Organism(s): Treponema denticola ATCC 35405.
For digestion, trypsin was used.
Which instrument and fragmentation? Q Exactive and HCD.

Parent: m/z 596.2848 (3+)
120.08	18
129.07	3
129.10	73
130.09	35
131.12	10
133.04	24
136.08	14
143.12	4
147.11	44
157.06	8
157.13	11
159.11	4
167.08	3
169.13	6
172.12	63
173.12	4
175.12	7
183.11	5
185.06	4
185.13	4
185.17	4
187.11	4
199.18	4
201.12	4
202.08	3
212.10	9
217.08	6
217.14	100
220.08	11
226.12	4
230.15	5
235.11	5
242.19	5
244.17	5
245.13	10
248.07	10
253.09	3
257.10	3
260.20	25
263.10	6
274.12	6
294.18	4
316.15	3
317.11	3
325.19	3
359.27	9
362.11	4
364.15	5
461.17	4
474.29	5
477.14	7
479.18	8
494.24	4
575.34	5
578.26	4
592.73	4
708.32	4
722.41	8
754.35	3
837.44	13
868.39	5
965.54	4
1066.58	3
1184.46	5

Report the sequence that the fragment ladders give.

Converting the precursor at m/z 596.2848 (3+) to neutral mass gives 1785.833 Da.

y series from the C-terminal end, starting value H2O + H+ (19.018):
y1 147.11: +128.09 = K
y2 260.20: +113.09 = L/I
y3 359.27: +99.07 = V
y4 474.29: +115.02 = D
y5 575.34: +101.05 = T
y6 722.41: +147.07 = F
y7 837.44: +115.03 = D
y8 965.54: +128.10 = K
y9 1066.58: +101.04 = T
The last y ion falls 720.26 short of MH+, which corresponds to an unassigned stretch

Result: (720.26 Da)TKDFTDVLK, incomplete where a mass is shown. Each L may be isoleucine.

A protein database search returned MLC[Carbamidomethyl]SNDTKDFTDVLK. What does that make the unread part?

720.26: MLC[Carbamidomethyl]SND, 720.257 by calculation
Whole peptide: calculated 1785.828 Da, measured 1785.833.

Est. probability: 99%
Fragment assignments: F immonium = 120.08, y1-H2O = 129.10, y1-NH3 = 130.09, C(cam) immonium = 133.04, y1 = 147.11, internal SN = 202.08, internal DT = 217.08, a2 = 217.14, internal C[Carbamidomethyl]S-CO = 220.08, internal TK = 230.15, internal DF-CO = 235.11, y2-H2O = 242.19, b2 = 245.13, internal C[Carbamidomethyl]S = 248.07, y2 = 260.20, internal DF = 263.10, internal LC[Carbamidomethyl] = 274.12, internal TDV = 316.15, internal SND = 317.11, y3 = 359.27, internal C[Carbamidomethyl]SN = 362.11, internal DFT = 364.15, y4 = 474.29, internal C[Carbamidomethyl]SND = 477.14, internal DFTD = 479.18, y5 = 575.34, y6 = 722.41, y7 = 837.44, y8 = 965.54, y9 = 1066.58